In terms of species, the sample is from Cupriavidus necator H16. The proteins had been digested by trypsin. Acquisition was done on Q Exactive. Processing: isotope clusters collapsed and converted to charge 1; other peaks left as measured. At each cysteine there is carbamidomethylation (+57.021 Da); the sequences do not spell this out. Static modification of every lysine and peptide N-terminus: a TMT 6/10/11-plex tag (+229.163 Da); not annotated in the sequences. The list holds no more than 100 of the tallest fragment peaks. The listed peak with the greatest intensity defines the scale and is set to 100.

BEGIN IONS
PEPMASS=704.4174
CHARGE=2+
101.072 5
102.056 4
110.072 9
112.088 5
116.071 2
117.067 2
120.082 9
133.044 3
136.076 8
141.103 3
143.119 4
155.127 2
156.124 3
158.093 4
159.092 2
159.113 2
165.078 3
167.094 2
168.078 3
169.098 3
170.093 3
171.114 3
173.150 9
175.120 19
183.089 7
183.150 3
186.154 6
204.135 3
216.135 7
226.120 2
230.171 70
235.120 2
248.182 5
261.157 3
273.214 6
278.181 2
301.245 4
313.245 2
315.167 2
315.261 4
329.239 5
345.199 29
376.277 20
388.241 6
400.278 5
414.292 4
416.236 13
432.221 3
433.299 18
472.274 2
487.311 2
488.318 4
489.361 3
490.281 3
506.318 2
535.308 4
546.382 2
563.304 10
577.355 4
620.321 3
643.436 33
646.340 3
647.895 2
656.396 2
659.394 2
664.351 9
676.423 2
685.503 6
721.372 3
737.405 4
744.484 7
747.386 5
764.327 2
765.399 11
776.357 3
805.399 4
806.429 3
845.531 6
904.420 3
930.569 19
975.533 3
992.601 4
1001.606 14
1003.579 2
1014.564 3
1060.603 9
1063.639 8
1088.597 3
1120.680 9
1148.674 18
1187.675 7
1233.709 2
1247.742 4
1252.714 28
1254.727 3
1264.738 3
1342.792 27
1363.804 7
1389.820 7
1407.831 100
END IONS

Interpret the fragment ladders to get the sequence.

The precursor appears at m/z 704.4174 with charge 2+; its neutral mass is 1406.820 Da.

The y series goes from the C-terminus, and its starting value is water plus a proton (19.018):
y1 376.277: +357.259 = K(+229.16)
y2 433.299: +57.022 = G
y3 546.382: +113.083 = L/I
y4 643.436: +97.054 = P
y5 744.484: +101.048 = T
y6 845.531: +101.047 = T
y7 992.601: +147.070 = F
y8 1063.639: +71.038 = A
Delta mass, final y ion to intact peptide (MH+): 344.19 = a gap consistent with D, after taking off the terminal +229.16

The b series goes from the N-terminus, and its starting value is a proton (1.007):
b1 345.199: +344.192 = a gap consistent with D, after taking off the terminal +229.16
b2 416.236: +71.037 = A
b3 563.304: +147.068 = F
b4 664.351: +101.047 = T
b5 765.399: +101.048 = T
b7 975.533: +210.134 = possibly L/I + P
Mass difference, last b ion to MH+ minus H2O: 414.28 = possibly G + K(+229.16)

Putting the steps together: [gap 344.192]AFTTPLGK. This is not a full sequence. Leu and Ile weigh the same, so both are written L.

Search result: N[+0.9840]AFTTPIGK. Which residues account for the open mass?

344.192 = [+229.1629]-N[+0.9840] (calculated 344.190)
Calculated mass 1406.818 Da; observed 1406.820 Da.

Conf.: very strong
Explained peaks:
  120.082 Imm-F
  230.171 whole tag
  345.199 b1
  376.277 y1
  388.241 a2
  416.236 b2
  433.299 y2
  535.308 a3
  546.382 y3
  563.304 b3
  643.436 y4
  646.340 b4-H2O
  664.351 b4
  737.405 a5
  744.484 y5
  747.386 b5-H2O
  765.399 b5
  845.531 y6
  975.533 b7
  992.601 y7
  1063.639 y8
  1407.831 precursor